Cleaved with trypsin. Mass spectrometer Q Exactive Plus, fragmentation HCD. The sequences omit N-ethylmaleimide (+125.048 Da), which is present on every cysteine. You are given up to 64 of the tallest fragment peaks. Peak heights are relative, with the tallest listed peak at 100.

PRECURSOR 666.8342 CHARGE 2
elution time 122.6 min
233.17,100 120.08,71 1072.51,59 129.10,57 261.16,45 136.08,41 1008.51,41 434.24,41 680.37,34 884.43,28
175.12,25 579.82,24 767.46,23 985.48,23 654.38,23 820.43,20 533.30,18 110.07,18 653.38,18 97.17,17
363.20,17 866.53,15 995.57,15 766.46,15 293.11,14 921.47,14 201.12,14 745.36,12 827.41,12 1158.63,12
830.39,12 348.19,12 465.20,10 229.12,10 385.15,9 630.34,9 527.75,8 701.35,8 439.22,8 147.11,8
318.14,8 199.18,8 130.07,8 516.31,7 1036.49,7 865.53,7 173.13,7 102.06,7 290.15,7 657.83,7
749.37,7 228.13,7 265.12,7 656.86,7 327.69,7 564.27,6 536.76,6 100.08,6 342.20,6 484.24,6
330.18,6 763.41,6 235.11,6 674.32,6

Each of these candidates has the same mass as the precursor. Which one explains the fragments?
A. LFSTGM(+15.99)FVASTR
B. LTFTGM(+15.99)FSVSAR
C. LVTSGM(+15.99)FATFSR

Answer: A, LFSTGM(+15.99)FVASTR. Series b and y, matched ions: 12 for A, 1 for B and 1 for C.

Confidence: 99%
Interpreted peaks: 175.12 -> y1, 363.20 -> y3, 434.24 -> y4, 533.30 -> y5, 680.37 -> y6, 827.41 -> y7, 884.43 -> y8, 985.48 -> y9, 1072.51 -> y10, 536.76 -> y10++, 261.16 -> b2, 348.19 -> b3, 763.41 -> y7-CH4SO, 820.43 -> y8-CH4SO, 921.47 -> y9-CH4SO, 484.24 -> y9-H2O++, 1008.51 -> y10-CH4SO, 527.75 -> y10-H2O++, 330.18 -> b3-H2O, 233.17 -> a2, 657.83 -> parent-H2O++, 235.11 -> internal FS, 120.08 -> imm(F)
Likely co-fragmented peptide: ATYEVIHELVR, charge 2, m/z 665.36; its peaks: 465.20 -> b4, 516.31 -> y4, 564.27 -> b5, 653.38 -> y5, 766.46 -> y6, 865.53 -> y7